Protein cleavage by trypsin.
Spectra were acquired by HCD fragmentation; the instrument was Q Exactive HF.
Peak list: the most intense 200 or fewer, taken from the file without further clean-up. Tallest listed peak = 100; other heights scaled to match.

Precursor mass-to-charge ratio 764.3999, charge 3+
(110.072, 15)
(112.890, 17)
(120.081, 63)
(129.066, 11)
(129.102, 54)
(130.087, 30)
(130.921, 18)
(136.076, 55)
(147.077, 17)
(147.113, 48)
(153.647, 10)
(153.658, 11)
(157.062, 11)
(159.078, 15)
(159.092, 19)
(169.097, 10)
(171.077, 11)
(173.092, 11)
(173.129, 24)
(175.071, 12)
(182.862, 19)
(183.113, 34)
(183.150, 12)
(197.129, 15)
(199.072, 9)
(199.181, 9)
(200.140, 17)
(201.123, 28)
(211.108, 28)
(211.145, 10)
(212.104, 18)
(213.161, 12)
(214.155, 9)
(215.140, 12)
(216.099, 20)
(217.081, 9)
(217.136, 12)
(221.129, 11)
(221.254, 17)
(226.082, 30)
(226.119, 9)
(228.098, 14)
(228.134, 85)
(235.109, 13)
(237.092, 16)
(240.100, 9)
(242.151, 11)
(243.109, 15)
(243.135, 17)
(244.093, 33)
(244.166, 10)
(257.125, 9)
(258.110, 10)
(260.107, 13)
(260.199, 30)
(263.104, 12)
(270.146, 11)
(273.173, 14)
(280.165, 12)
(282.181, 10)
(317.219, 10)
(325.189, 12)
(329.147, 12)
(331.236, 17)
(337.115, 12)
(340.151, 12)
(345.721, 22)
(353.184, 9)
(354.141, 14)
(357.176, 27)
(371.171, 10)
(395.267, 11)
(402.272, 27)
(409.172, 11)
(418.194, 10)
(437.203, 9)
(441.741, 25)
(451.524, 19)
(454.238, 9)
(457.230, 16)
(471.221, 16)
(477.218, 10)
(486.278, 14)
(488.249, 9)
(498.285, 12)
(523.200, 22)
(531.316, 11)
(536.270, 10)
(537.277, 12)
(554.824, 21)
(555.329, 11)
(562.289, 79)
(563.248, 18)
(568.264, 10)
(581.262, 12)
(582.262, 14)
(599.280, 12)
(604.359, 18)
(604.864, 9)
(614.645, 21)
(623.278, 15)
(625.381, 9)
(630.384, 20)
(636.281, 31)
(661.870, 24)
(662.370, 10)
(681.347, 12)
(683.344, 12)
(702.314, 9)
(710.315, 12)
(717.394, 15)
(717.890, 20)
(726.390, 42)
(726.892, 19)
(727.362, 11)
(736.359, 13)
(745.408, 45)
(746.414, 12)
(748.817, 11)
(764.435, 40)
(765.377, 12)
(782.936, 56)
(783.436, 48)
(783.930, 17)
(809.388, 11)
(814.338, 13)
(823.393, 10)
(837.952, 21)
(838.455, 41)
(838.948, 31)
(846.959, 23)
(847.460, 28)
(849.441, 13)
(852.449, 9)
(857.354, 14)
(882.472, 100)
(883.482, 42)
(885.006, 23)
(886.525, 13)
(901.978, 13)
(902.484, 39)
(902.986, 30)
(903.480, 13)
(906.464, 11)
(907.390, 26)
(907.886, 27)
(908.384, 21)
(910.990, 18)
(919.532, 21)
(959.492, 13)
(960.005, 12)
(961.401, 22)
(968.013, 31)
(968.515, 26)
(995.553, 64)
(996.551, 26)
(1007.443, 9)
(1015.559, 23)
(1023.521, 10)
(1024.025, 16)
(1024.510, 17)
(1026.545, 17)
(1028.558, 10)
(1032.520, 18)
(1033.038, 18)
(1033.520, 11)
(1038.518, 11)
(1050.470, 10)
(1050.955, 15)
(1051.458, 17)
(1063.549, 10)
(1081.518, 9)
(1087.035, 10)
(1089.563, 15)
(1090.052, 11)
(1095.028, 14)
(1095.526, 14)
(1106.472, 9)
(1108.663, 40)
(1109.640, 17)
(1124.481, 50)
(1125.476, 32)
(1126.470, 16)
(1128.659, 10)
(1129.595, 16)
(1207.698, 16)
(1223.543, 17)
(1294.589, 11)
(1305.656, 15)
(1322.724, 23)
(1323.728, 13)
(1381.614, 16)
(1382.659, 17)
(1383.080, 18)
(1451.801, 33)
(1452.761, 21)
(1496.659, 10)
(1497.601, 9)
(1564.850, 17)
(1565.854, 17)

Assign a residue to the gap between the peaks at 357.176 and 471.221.
The gap comes to 114.045. The residue that fits is asparagine (N), residue mass 114.043.

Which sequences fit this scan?
LNENQQLEDVLLHDVEAALK
Conf.: 99%

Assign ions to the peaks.
147.113: y1+ +K | 260.199: y2+ +L | 331.236: y3+ +A | 402.272: y4+ +A | 531.316: y5+ +E | 630.384: y6+ +V | 745.408: y7+ +D | 882.472: y8+ +H | 441.741: y8++ | 995.553: y9+ +L | 498.285: y9++ | 554.824: y10++ +L | 1207.698: y11+ +V | 604.359: y11++ | 1322.724: y12+ +D | 661.870: y12++ | 1451.801: y13+ +E | 726.390: y13++ | 1564.850: y14+ +L | 782.936: y14++ | 846.959: y15++ +Q | 910.990: y16++ +Q | 968.013: y17++ +N | 1032.520: y18++ +E | 1089.563: y19++ +N | 228.134: b2+ +LN | 357.176: b3+ +E | 471.221: b4+ +N | 599.280: b5+ +Q | 129.102: y1-H2O+ | 130.087: y1-NH3+ | 717.394: y13-H2O++ | 717.890: y13-NH3++ | 837.952: y15-H2O++ | 838.455: y15-NH3++ | 901.978: y16-H2O++ | 902.484: y16-NH3++ | 959.492: y17-NH3++ | 1023.521: y18-H2O++ | 1024.025: y18-NH3++ | 211.108: b2-NH3+ | 340.151: b3-NH3+ | 581.262: b5-H2O+ | 582.262: b5-NH3+ | 710.315: b6-NH3+ | 823.393: b7-NH3+ | 200.140: a2+ | 213.161: internal VL | 214.155: internal QL-CO | 215.140: internal LE-CO | 216.099: internal NE-CO | 226.082: internal NE-H2O | 242.151: internal QL | 243.109: internal NQ | 243.135: internal LE | 244.093: internal NE | 257.125: internal QQ | 371.171: internal NQQ | 457.230: internal LEDV | 110.072: immonium H | 555.329: y10++ iso1 | 604.864: y11++ iso1 | 662.370: y12++ iso1 | 726.892: y13++ iso1 | 746.414: y7+ iso1 | 783.436: y14++ iso1 | 847.460: y15++ iso1 | 883.482: y8+ iso1 | 902.986: y16-NH3++ iso1 | 903.480: y16-NH3++ iso2 | 968.515: y17++ iso1 | 996.551: y9+ iso1 | 1323.728: y12+ iso1 | 1565.854: y14+ iso1

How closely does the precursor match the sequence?
Calculated m/z: 764.4008; error: -1.1 ppm.

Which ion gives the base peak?
mz=882.472; ion=y8+; description=the last 8 residues (HDVEAALK), charge 1+

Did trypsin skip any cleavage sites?
No site was missed.